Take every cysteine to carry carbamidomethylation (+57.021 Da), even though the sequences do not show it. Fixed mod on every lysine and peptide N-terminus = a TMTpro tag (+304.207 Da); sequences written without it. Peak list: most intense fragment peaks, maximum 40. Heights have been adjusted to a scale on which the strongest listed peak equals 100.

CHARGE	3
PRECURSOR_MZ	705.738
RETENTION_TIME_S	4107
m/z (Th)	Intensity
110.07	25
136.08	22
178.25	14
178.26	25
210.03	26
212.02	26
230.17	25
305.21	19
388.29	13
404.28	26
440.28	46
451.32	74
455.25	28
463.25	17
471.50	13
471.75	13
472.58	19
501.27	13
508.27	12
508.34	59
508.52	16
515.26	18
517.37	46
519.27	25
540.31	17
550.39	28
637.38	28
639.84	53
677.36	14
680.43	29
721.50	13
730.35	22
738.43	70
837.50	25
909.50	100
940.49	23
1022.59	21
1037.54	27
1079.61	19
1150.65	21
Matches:
#1 VLYNDLGAQVTEGK (99%)
Modified residues: only the fixed ones | Calculated mass: 2114.1869 Da | Intensity explained: 50% | Bond coverage: 12 of 13 | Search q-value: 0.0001 | From protein: Utrophin (Utrn, E9Q6R7) | Protein's organism: Mus musculus | Precursor neutral mass: 2114.192 Da | Residues the ladder does not order: N4-D5
Assignments: 136.08 Imm-Y, 305.21 cleaved tag, 404.28 b1, 451.32 y1, 508.34 y2, 517.37 b2, 637.38 y3, 680.43 b3, 738.43 y4, 837.50 y5, 909.50 b5, 1022.59 b6, 1079.61 b7, 1150.65 b8

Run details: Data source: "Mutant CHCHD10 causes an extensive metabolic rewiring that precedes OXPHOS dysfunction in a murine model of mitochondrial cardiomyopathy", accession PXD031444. The biological source of the sample is Mus musculus. Peptides were generated by digestion with trypsin. Data were collected with HCD fragmentation on Orbitrap Fusion Lumos.